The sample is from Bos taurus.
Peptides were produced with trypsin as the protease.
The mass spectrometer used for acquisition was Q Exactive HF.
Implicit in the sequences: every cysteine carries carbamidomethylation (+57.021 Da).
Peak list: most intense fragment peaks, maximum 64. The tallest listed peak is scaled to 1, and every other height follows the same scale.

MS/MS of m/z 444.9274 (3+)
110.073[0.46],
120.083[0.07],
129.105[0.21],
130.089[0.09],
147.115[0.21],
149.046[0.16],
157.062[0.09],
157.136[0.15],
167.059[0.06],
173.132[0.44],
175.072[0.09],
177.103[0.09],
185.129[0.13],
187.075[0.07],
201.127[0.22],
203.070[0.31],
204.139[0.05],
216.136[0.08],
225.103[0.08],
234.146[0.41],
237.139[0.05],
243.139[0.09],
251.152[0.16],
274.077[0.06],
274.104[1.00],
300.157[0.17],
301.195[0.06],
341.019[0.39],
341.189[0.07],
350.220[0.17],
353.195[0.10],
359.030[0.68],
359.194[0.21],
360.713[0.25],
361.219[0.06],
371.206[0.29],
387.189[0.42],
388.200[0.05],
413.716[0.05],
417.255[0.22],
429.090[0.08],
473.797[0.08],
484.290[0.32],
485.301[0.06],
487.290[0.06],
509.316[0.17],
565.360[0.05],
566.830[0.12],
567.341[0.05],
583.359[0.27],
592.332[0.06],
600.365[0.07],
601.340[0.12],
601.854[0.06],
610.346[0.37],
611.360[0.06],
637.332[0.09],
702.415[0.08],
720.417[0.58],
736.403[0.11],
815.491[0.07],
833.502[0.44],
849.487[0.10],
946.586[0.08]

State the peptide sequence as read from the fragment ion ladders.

Taking the precursor at m/z 444.9274 with its charge of 3+, we get a neutral mass of 1331.760 Da.

Starting from water plus a proton (19.018), the y series reads from the C-terminus:
y1 147.115: +128.097 = K
y2 234.146: +87.031 = S
y3 371.206: +137.060 = H
y4 484.290: +113.084 = L/I
y5 583.359: +99.069 = V
y6 720.417: +137.058 = H
y7 833.502: +113.085 = L/I
y8 946.586: +113.084 = L/I
From the final y ion to the whole peptide (MH+): 386.18 = a stretch that the mass alone does not identify

Take a proton (1.007) as the start and read the b series from the N-terminus:
b 387.189: +386.182 = a stretch that the mass alone does not identify
b 849.487: +462.298 = a stretch that the mass alone does not identify

Together the steps give <386.182>LLHVLHSK, with each open stretch written as its mass. Read L as L or I.

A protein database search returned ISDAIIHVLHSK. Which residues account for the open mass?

386.182 Da is ISDA, whose residues add up to 386.180.
The peptide's calculated mass is 1331.756 Da.

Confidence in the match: 99%
Identified fragments:
147.115	y1
234.146	y2
371.206	y3
484.290	y4
583.359	y5
720.417	y6
360.713	y6++
833.502	y7
417.255	y7++
946.586	y8
473.797	y8++
509.316	y9++
566.830	y10++
610.346	y11++
387.189	b4
849.487	b8
129.105	y1-H2O
130.089	y1-NH3
216.136	y2-H2O
353.195	y3-H2O
177.103	y3-H2O++
815.491	y7-H2O
601.340	y11-H2O++
173.132	a2
359.194	a4
185.129	int AI
251.152	int IH
274.104	int SDA
300.157	int DAI
350.220	int IHV
110.073	immonium H